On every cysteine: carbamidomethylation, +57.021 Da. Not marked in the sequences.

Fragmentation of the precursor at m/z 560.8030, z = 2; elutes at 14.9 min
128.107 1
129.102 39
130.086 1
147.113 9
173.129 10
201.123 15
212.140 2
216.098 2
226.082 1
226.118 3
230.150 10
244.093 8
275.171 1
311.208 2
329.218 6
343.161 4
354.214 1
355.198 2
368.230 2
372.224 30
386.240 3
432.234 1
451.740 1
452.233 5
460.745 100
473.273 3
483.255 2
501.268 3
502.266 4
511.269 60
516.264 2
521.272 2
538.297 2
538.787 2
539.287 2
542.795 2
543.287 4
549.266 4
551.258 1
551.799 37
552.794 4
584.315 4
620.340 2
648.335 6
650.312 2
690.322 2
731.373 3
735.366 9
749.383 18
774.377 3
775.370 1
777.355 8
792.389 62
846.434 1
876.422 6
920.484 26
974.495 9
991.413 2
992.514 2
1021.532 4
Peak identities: 147.11 -> y1, 275.17 -> y2, 372.22 -> y3, 501.27 -> y4, 648.34 -> y5, 735.37 -> y6, 792.39 -> y7, 920.48 -> y8, 460.75 -> y8++, 1021.53 -> y9, 511.27 -> y9++, 201.12 -> b2, 329.22 -> b3, 386.24 -> b4, 473.27 -> b5, 620.34 -> b6, 749.38 -> b7, 846.43 -> b8, 974.50 -> b9, 129.10 -> y1-H2O, 130.09 -> y1-NH3, 354.21 -> y3-H2O, 355.20 -> y3-NH3, 483.26 -> y4-H2O, 774.38 -> y7-H2O, 451.74 -> y8-H2O++, 452.23 -> y8-NH3++, 502.27 -> y9-H2O++, 311.21 -> b3-H2O, 368.23 -> b4-H2O, 731.37 -> b7-H2O, 173.13 -> a2, 551.80 -> precursor-H2O++, 212.14 -> TK-H2O internal, 226.12 -> PQ internal, 230.15 -> TK internal
Best hit: VTKGSFEPQK (prob. 99%)
Formula: C50H81N13O16
Precursor error: -0.9 ppm
Intensity explained: 88%
Observed mass: 1119.591 Da
Order taken from the database: none

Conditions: The sample: run type: standard. The method of fragmentation was HCD. The peptides are synthetic standards.